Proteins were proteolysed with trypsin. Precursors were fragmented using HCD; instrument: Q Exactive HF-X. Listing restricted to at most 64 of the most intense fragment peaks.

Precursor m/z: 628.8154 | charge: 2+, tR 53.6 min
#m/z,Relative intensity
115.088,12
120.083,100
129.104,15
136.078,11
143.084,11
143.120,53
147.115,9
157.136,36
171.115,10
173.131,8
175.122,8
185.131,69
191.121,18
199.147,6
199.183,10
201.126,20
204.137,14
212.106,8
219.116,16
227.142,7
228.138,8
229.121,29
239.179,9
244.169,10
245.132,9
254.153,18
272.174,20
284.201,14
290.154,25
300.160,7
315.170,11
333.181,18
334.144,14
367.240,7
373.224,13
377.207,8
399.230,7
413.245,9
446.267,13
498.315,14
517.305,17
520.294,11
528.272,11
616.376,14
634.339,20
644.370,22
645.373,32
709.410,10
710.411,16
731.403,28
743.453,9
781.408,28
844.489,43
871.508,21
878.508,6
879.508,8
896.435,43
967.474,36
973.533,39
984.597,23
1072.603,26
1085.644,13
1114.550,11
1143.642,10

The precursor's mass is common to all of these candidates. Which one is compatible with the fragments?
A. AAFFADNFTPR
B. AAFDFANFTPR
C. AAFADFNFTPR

The answer is C. Compare the matched b and y ions: 9 for A, 9 for B and 11 for C.

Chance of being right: 0.99
Peaks accounted for: 115.088: a2; 120.083: F immonium; 143.084: b2; 175.122: y1; 272.174: y2; 290.154: b3; 334.144: int(FAD); 373.224: y3; 520.294: y4; 634.339: y5; 781.408: y6; 896.435: y7; 967.474: y8; 1114.550: y9
Likely co-fragmented peptide: LAVELDVAIEGK (2+), giving 147.115: y1; 185.131: b2; 204.137: y2; 284.201: b3; 333.181: y3; 413.245: b4; 446.267: y4; 517.305: y5; 616.376: y6; 731.403: y7; 844.489: y8; 973.533: y9; 1072.603: y10; 1143.642: y11